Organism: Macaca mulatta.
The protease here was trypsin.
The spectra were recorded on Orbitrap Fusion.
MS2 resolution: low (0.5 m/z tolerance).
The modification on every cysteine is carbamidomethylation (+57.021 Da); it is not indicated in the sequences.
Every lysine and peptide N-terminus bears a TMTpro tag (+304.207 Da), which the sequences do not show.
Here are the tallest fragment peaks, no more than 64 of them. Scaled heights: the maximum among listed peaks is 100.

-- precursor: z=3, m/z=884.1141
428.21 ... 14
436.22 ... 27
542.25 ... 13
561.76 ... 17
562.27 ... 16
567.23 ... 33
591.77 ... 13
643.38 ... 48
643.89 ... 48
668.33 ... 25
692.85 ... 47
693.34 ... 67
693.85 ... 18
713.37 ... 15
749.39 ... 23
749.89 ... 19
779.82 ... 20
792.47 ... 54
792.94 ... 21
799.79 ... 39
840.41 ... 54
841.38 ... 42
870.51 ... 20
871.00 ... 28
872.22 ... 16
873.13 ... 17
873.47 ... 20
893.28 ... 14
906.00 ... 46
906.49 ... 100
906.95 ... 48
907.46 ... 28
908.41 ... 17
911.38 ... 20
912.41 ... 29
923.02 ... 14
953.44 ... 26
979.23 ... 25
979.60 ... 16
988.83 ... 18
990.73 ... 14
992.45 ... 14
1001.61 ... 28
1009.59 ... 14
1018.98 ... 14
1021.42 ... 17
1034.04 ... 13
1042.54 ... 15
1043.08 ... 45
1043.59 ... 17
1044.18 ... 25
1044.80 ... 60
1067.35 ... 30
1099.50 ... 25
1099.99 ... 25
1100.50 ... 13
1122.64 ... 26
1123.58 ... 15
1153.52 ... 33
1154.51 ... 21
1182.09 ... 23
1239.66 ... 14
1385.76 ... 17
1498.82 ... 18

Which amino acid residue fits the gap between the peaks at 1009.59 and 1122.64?
The observed gap, 113.05, agrees with the residue mass of leucine or isoleucine (L/I), 113.08.

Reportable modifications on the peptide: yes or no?
No, none to report.

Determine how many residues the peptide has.
20 amino acid residues.

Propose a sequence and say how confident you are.
QQLDYGIYVINQAGDTMFNR
Chance of being right: 99%

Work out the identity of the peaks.
y3 at 436.22, y4 at 567.23, y5 at 668.33, y7 at 840.41, y8 at 911.38, y10 at 1153.52, y17++ at 988.83, b6 at 1009.59, b7 at 1122.64, b8++ at 643.38, b9++ at 692.85, b10++ at 749.39, b12++ at 870.51, b13++ at 906.00, b16++ at 1042.54, y9-H2O at 1021.42, b6-NH3 or b15++ at 992.45, b7 isotope at 1123.58, y10 isotope at 1154.51

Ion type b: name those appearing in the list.
b6, b7, b8, b9, b10, b12, b13 and b16.